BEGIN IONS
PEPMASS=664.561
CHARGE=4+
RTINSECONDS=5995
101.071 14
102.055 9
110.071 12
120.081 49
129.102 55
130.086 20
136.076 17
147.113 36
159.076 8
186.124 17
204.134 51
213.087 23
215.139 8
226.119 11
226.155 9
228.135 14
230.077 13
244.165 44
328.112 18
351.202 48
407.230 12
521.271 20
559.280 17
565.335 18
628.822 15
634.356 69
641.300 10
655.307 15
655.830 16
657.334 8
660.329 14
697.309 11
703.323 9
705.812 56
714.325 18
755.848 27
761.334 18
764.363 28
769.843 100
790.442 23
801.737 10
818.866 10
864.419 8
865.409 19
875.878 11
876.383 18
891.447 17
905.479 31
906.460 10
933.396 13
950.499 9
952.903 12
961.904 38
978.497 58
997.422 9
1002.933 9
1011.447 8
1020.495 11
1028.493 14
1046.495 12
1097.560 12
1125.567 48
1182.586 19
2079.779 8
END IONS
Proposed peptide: NDVC[+57.0215]RPGRYYEQPDN[+0.9840]GVLNYPK (98%)
Mods: carbamidomethylation on C4 and deamidation on N15
Formula: C115H171N33O38S
Calculated monoisotopic mass: 2654.2183 Da
Share of listed intensity explained: 55%
Cleavages seen: 13 of 21
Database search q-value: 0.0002
Protein: Sodium/potassium-transporting ATPase subunit beta-2 (ATP1B2, P14415)
Taxon: Homo sapiens
Order not fixed by the main ion series: N1-D2, V3-Y10
Matched peaks: 147.113 y1 +K; 244.165 y2 +P; 407.230 y3 +Y; 521.271 y4 +N; 634.356 y5 +L; 790.442 y7 +GV; 905.479 y8 +N[+0.9840]; 1020.495 y9 +D; 559.280 y10^2 +P; 230.077 b2 +ND; 641.300 b10^2; 705.812 b11^2 +E; 769.843 b12^2 +Q; 875.878 b14^2 +PD; 933.396 b15^2 +N[+0.9840]; 961.904 b16^2 +G; 1011.447 b17^2 +V; 129.102 y1-H2O; 130.086 y1-NH3; 226.155 y2-H2O; 697.309 b11-NH3^2; 761.334 b12-NH3^2; 952.903 b16-H2O^2; 1002.933 b17-NH3^2; 213.087 int(PD); 226.119 int(QP); 228.135 int(LN); 328.112 int(PDN[+0.9840]); 101.071 immonium Q; 102.055 immonium E; 136.076 immonium Y; 876.383 b14^2 M+1

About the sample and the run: The sample is from Homo sapiens. Sample conditions: material: brain; extract: sarkosyl-insoluble fraction; method: label-free LC-MS/MS, Q Exactive Plus. Peptides were produced with trypsin as the protease. The spectra were recorded with HCD fragmentation.